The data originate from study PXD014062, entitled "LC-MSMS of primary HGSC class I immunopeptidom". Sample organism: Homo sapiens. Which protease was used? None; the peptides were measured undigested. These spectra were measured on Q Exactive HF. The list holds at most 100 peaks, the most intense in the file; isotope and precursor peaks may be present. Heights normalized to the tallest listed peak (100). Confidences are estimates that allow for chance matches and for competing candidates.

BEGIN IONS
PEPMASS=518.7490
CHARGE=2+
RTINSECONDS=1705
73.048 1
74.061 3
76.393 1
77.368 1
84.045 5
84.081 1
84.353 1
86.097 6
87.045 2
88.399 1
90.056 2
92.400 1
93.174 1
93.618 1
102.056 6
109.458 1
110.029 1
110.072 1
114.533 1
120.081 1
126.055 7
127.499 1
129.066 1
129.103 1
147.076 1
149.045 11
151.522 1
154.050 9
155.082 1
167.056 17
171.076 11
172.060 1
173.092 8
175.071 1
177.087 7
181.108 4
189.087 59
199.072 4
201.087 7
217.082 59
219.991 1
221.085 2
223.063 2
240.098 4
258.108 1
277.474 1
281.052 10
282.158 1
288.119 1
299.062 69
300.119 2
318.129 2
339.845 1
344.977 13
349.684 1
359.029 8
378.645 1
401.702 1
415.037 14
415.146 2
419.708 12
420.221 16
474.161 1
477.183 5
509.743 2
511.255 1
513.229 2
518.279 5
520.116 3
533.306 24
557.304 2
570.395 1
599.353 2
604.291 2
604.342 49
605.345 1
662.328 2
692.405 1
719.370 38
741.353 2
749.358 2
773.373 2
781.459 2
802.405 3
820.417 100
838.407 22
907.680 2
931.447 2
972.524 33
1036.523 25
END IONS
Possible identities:
#1 SETDALRSSA, probability 99%
PTMs: none; Formula: C40H69N13O19; Theoretical neutral mass: 1035.4833 Da; Precursor mass error: +0.2 ppm; Protein's organism: Homo sapiens; Precursor neutral mass: 1035.483 Da; Order not shown by the fragments: S1-E2
Annotation: 820.417 -> y8, 189.087 -> a2, 217.082 -> b2, 604.342 -> y6, 719.370 -> y7, 533.306 -> y5, 420.221 -> y4, 177.087 -> y2, 102.056 -> immonium E, 86.097 -> immonium L/I, 84.045 -> immonium E-H2O, 199.072 -> b2-H2O, 74.061 -> immonium T, 802.405 -> y8-H2O, 318.129 -> b3, 300.119 -> b3-H2O, 773.373 -> b7, 415.146 -> b4-H2O, 509.743 -> parent-H2O++, 90.056 -> y1, 931.447 -> y9-H2O, 175.071 -> int(SS), 147.076 -> int(SS-CO), 288.119 -> int(TDA), 401.702 -> y8-H2O++, 605.345 -> y6 13C